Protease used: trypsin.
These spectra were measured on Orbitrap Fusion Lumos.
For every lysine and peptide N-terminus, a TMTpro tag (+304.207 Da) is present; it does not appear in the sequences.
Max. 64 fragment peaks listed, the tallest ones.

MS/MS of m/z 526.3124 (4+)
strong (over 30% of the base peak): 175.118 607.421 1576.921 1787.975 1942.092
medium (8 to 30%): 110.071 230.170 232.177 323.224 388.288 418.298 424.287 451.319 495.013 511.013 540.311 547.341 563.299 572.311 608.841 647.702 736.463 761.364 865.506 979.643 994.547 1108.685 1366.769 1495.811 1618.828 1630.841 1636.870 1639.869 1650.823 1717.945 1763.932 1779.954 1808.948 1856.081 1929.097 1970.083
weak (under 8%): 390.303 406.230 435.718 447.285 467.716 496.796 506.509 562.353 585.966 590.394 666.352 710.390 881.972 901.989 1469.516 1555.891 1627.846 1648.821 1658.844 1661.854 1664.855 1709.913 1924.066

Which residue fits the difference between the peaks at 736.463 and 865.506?
Difference 129.043, in line with glutamate (E) (residue mass 129.043).

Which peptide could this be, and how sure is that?
IEKEEEEKR
How sure: confident
Lower-ranked matches: none found

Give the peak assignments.
y1 175.12, a1 390.30, b1 418.30, b2 547.34, y2-NH3 590.39, y2 607.42, y3 736.46, y4 865.51, b3 979.64, y5 994.55, b4 1108.69, b6 1366.77, b7 1495.81, y7 1555.89

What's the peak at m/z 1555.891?
What appears at m/z 1555.891 is y7, namely the last 7 residues (KEEEEKR), charge 1+.

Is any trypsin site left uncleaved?
2, namely after K3 and K8.

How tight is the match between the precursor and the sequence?
Referenced to the computed m/z of 526.3123, the error is +0.2 ppm.